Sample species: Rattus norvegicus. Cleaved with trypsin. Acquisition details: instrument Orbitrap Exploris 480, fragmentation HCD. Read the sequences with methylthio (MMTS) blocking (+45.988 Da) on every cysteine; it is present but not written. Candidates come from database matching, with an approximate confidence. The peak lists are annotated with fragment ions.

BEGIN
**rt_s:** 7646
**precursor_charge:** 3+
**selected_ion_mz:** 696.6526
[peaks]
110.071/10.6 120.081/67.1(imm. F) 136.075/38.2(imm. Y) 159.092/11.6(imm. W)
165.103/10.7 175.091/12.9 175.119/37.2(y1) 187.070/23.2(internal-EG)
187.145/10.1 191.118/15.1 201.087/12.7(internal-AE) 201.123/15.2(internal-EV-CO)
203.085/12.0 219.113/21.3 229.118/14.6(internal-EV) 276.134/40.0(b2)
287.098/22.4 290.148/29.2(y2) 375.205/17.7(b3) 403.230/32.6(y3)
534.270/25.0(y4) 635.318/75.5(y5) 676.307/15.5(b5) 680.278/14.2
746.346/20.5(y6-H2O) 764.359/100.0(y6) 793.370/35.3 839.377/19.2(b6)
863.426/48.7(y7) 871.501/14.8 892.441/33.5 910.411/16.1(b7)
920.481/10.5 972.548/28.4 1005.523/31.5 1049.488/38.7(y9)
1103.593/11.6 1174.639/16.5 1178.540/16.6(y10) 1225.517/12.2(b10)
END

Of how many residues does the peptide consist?
Number of residues: 17.

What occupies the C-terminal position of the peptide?
Arginine, symbol R.

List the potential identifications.
  FQVWDYAEGEVETMLDR | high

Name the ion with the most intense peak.
The ion y6 gives the peak at m/z 764.359; it corresponds to the last 6 residues (ETMLDR), charge 1+.